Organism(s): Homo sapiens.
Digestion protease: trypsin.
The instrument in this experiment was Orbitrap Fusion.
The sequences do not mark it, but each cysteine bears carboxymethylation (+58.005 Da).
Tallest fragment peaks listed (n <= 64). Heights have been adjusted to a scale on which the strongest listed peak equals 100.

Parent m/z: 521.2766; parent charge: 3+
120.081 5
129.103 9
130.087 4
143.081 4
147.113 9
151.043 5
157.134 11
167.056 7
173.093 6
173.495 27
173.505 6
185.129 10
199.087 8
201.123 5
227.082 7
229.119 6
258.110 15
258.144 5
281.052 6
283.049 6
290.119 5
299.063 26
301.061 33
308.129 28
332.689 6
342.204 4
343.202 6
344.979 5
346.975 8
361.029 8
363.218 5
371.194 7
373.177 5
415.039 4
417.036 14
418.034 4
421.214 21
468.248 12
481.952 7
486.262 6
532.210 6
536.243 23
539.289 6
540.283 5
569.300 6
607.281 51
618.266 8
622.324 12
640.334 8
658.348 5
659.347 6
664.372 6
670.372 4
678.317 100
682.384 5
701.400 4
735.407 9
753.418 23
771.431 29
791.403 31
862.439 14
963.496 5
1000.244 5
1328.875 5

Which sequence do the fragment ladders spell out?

Precursor (3+) at m/z 521.2766: neutral mass 1560.808 Da.

y ions, from the C-terminus, starting at water plus a proton (19.018):
y1 147.113: +128.095 = K
y2 308.129: +161.016 = C(+58.01)
y3 421.214: +113.085 = L/I
y4 536.243: +115.029 = D
y5 607.281: +71.038 = A
y6 678.317: +71.036 = A
y7 791.403: +113.086 = L/I
y8 862.439: +71.036 = A
y9 963.496: +101.057 = T
Gap from the last y ion to MH+: 598.32 = a gap, left open

Take a proton (1.007) as the start and read the b series from the N-terminus:
b2 258.144: +257.137 = perhaps E + K, or R + T (order unknown)
b3 373.177: +115.033 = D
b4 486.262: +113.085 = L/I
b ion 771.431: +285.169 = a gap, left open

Between the cleavages of b 486.262 and y 963.496, by the precursor mass: 113.06 = L/I

Partial sequence: (257.137 Da)DLLTALAADLCK. Any L could be I.

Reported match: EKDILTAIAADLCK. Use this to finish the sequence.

257.137 = EK (calculated 257.138)
The peptide's calculated mass is 1560.807 Da.

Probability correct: 99%
Marked peaks:
129.103  y1-H2O
130.087  y1-NH3
143.081  AA internal
147.113  y1
157.134  AI-CO internal
173.093  TA internal
185.129  AI internal
201.123  DI-CO internal
229.119  DI internal
258.110  AAD internal
258.144  b2
290.119  y2-H2O
308.129  y2
342.204  DIL internal
371.194  IAAD internal
373.177  b3
421.214  y3
468.248  b4-H2O
486.262  b4
536.243  y4
607.281  y5
678.317  y6
682.384  b6-H2O
753.418  b7-H2O
771.431  b7
791.403  y7
862.439  y8
963.496  y9